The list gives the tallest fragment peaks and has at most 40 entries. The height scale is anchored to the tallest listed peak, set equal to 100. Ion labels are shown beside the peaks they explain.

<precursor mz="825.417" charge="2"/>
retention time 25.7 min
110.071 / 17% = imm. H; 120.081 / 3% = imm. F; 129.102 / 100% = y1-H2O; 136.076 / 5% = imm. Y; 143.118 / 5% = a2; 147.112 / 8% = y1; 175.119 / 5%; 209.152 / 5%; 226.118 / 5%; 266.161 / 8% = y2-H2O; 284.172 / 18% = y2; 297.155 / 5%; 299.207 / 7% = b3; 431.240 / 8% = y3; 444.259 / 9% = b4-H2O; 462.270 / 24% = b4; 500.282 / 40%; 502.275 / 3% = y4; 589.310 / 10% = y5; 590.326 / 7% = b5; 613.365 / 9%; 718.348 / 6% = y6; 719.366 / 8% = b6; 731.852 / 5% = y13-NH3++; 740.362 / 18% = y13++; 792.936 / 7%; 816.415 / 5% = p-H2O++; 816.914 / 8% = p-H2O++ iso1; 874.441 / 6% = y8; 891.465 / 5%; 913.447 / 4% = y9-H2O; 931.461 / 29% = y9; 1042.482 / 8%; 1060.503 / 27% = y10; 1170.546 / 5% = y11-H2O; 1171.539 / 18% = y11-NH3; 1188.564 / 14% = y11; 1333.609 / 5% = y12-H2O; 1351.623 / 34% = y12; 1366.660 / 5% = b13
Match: GLKYQEGGVESAFHK
How sure: very high
Also possible: none
Modified residues: none
Molecular formula: C74H112N20O23
Share of listed intensity explained: 83%
Backbone bonds with an ion: 12 of 14
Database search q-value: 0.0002
Protein match: Macrophage-capping protein (CAPG, P40121)
Organism: Homo sapiens
Measured neutral mass: 1648.819 Da
Residues the ladder does not order: G1-L2, G8-V9

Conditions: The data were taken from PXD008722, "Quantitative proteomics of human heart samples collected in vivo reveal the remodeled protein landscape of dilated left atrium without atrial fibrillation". The sample was prepared from Homo sapiens. Conditions of this sample: material: right atrium biopsy; clinical group: mitral valve regurgitation; fraction: 9. Proteins were cut into peptides with trypsin. Spectra were acquired by HCD fragmentation; the instrument was Q Exactive.